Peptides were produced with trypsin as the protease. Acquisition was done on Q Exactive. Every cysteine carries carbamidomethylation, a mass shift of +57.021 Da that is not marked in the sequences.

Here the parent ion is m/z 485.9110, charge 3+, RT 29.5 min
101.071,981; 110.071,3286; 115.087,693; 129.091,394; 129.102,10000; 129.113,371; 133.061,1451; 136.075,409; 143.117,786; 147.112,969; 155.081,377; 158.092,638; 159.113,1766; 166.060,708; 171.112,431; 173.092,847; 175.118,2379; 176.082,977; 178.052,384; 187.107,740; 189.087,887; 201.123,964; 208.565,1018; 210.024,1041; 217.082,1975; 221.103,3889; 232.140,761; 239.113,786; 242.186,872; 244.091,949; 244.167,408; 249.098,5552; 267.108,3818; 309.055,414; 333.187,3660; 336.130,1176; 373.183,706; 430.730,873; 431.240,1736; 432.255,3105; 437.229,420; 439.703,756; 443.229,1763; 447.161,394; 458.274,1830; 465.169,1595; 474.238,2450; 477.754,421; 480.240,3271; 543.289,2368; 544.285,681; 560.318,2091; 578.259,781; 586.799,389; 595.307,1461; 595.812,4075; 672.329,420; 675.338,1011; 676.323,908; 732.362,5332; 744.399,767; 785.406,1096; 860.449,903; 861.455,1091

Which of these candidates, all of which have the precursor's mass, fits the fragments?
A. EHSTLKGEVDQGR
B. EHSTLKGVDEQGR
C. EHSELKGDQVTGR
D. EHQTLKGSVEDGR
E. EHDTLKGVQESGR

C, which is EHSELKGDQVTGR.

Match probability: 99%
Marked peaks: y1 +R at 175.12, y2 +G at 232.14, y3 +T at 333.19, y4 +V at 432.26, y5 +Q at 560.32, y6 +D at 675.34, y7 +G at 732.36, y8 +K at 860.45, y8 2+ at 430.73, y11 2+ +SEL at 595.31, b2 +EH at 267.11, y1-NH3 at 158.09, y5-NH3 at 543.29, y11-NH3 2+ at 586.80, b2-H2O at 249.10, b3-H2O at 336.13, b4-H2O at 465.17, b5-H2O at 578.26, b8-H2O 2+ at 439.70, a2 at 239.11, prec-NH3 3+ at 480.24, int SE-CO at 189.09, int VT at 201.12, int SE at 217.08, int LK at 242.19, int DQ at 244.09, Q immonium at 101.07, H immonium at 110.07, R immonium at 129.11